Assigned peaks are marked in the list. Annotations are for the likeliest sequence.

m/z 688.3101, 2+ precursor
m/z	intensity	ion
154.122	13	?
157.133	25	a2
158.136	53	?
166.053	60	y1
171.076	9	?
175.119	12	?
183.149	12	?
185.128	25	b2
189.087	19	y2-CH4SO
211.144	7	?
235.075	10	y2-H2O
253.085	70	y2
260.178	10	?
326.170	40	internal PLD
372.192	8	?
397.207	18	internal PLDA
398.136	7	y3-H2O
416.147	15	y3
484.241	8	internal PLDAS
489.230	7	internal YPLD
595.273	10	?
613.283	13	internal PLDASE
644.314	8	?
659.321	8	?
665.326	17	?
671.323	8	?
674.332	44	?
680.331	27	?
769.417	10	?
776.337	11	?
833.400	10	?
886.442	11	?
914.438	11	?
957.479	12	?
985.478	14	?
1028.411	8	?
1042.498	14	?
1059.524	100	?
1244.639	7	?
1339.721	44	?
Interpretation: ALYPLDASEYSM[Oxidation] (90%)
Elemental formula: C61H90N12O22S; Calculated mass: 1374.6013 Da; Mass error: +3.1 ppm; Cleavages seen: 4 of 11; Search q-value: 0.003; Protein match: Uncharacterized protein (CHLRE_09g396800v5, A0A2K3DD56); Organism: Chlamydomonas reinhardtii; Residues whose order the peaks leave open: A1-L2, Y3-E9

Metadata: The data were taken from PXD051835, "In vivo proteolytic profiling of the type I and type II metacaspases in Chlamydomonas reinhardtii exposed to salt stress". The sample was sourced from Chlamydomonas reinhardtii. Experimental condition: material: cells; extract: N-terminal peptides enriched by strong cation exchange; mix: wild type (light label) and metacaspase mutant (heavy label). Digestion enzyme: trypsin. Instrument: Q Exactive HF (fragmentation by HCD).